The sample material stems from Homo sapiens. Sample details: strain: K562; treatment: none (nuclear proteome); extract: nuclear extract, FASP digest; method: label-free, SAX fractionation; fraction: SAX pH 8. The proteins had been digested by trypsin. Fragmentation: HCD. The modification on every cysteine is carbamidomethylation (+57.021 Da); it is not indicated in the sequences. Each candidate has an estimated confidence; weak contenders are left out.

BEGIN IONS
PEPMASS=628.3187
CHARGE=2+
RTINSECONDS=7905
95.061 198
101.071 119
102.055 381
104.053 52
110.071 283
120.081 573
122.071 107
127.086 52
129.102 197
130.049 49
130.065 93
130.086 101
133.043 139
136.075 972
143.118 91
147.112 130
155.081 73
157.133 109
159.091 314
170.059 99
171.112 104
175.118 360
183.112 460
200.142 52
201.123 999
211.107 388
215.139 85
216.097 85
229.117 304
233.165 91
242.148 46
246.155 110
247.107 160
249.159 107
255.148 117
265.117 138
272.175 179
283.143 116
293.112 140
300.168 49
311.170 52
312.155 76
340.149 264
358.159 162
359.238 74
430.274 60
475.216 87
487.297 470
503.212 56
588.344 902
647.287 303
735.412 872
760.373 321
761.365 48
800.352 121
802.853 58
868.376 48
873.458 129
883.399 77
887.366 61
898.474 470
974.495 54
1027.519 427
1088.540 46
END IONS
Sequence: EVEYFTGALAR
ID confidence: secure, 99%
Formula: C57H86N14O18 | Calculated mass: 1254.6245 Da | Error: -1.3 ppm | Explained intensity: 61% | Measured neutral mass: 1254.623 Da | Stretches of unproven order: E1-V2
Fragment annotation: 201.123 = a2; 136.075 = Y immonium; 588.344 = y6; 735.412 = y7; 120.081 = F immonium; 487.297 = y5; 898.474 = y8; 1027.519 = y9; 211.107 = b2-H2O; 102.055 = a1; 175.118 = y1; 229.117 = b2; 340.149 = b3-H2O; 358.159 = b3; 293.112 = int(EY); 265.117 = int(EY-CO); 246.155 = y2; 359.238 = y3; 430.274 = y4; 503.212 = b4-H2O; 242.148 = int(GAL)